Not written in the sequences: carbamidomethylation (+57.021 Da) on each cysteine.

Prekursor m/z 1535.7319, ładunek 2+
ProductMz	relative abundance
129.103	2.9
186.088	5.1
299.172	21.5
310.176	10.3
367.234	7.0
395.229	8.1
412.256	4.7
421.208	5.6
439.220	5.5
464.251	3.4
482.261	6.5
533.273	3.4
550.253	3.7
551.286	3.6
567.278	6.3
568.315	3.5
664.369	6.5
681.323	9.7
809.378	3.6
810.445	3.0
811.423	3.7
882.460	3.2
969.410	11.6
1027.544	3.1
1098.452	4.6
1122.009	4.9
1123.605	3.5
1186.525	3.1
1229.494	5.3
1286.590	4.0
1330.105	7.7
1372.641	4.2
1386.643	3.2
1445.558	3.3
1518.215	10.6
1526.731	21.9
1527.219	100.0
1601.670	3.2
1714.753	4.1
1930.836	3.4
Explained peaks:
y2+ +YK: 310.176
y3+ +E: 439.220
y4+ +Q: 567.278
y5+ +N: 681.323
y6+ +Q: 809.378
y7+ +C: 969.410
y8+ +E: 1098.452
y9+ +M: 1229.494
y11+ +SE: 1445.558
y12+ +R: 1601.670
y13+ +L: 1714.753
y15+ +SE: 1930.836
y18++ +AQL: 1122.009
y19++ +E: 1186.525
y21++ +SI: 1286.590
y22++ +S: 1330.105
y23++ +I: 1386.643
b2+ +QG: 186.088
b3+ +L: 299.172
b4+ +I: 412.256
b10+: 1027.544
y1-H2O+: 129.103
y3-H2O+: 421.208
y4-NH3+: 550.253
b4-NH3+: 395.229
b5-NH3+: 482.261
b6-H2O+: 568.315
b8-NH3+: 811.423
b9-NH3+: 882.460
b11-NH3+: 1123.605
b24-NH3++: 1372.641
precursor-H2O++: 1526.731
precursor-NH3++: 1527.219
Plausible peptides:
1. QGLISSIEAQLSELRSEMECQNQEYK: very strong
Elemental formula: C127H208N36O48S2
Theoretical neutral mass: 3069.4383 Da
Precursor error: +3.6 ppm
Bond coverage: 19 of 25
Protein: Keratin, type I cytoskeletal 13 (KRT13, P13646)
Position in protein: 364-389
Organism: Homo sapiens

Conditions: The material is from Homo sapiens. Conditions of this sample: material: stimulated saliva; extract: LysC and trypsin digest; method: nano-LC C18 reversed phase, Q Exactive HF, top12 DDA HCD. How were the ions fragmented? By HCD.